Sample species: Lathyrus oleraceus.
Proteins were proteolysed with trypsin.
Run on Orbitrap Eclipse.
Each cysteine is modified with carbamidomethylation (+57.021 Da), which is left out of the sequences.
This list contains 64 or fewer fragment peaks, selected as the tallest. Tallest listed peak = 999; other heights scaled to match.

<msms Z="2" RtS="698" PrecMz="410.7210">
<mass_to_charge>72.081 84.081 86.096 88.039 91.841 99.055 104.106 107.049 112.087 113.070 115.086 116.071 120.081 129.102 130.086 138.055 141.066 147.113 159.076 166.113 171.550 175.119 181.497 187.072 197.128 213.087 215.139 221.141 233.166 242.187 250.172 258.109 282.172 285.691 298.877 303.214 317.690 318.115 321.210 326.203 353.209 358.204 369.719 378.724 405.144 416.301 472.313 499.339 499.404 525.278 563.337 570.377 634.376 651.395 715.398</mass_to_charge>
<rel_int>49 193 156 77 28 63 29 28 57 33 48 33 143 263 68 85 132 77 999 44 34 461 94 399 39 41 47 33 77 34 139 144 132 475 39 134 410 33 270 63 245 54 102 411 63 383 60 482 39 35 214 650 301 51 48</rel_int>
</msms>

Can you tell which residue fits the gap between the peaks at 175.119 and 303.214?
The peaks are 128.095 apart, matching lysine (K) with residue mass 128.095.

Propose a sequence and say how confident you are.
DAAM[Oxidation]LKR (almost certain)

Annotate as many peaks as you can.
{"a2": 159.076, "y5-CH4SO": 570.377, "y4-CH4SO": 499.339, "y5-CH4SO++": 285.691, "y1": 175.119, "p-CH4SO++": 378.724, "y5++": 317.690, "b2": 187.072, "y3": 416.301, "y5": 634.376, "y6-CH4SO++": 321.210, "y6++": 353.209, "y4": 563.337, "Imm-K-NH3": 84.081, "Imm-L/I": 86.096, "b3": 258.109, "y4-CH4SO++": 250.172, "y2": 303.214, "y4++": 282.172, "a1": 88.039, "b4": 405.144, "Imm-R-NH3": 112.087, "internal LK": 242.187}

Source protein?
Small ribosomal subunit protein uS2c (rps2, P08241, Pisum sativum), residues 137 to 143; it is shared, with other genes numbering 3.